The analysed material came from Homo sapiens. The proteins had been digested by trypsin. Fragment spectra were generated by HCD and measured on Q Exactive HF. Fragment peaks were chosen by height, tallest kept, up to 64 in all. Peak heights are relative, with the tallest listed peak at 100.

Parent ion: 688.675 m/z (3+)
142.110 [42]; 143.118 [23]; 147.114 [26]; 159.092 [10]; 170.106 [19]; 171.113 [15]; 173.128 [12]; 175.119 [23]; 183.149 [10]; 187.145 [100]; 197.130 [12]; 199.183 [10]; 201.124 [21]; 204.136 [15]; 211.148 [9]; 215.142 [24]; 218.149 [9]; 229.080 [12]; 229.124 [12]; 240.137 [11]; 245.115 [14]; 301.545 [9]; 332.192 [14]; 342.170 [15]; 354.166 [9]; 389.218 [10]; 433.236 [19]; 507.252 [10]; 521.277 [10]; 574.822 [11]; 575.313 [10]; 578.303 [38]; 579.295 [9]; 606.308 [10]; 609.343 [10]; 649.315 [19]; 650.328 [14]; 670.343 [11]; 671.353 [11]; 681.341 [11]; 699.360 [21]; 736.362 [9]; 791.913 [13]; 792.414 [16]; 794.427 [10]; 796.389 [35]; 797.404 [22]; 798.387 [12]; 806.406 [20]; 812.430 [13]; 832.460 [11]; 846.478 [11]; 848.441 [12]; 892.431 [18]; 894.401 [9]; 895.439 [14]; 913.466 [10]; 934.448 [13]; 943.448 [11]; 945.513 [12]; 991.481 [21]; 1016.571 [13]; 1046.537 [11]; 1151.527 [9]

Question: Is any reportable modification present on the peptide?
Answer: Yes, it is modified: carbamidomethylation on C6 and carbamidomethylation on C10.

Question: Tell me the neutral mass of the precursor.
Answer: First m/z − 1.00728, then × 3: 2063.003 Da.

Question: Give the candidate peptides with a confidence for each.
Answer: LPGAIC(cam)SLTC(cam)GGADIGTAMAK, probability 99%

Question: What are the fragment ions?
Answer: 578.303 y6, 147.114 y1, 991.481 y11, 699.360 b7, 201.124 y2-NH3, 806.406 y8, 934.448 y10, 812.430 b8, 671.353 a7, 681.341 b7-H2O, 183.149 a2, 521.277 y5, 794.427 b8-H2O, 913.466 b9, 218.149 y2, 211.148 b2, 1151.527 y12

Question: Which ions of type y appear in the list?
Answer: y1, y2, y5, y6, y8, y10, y11 and y12.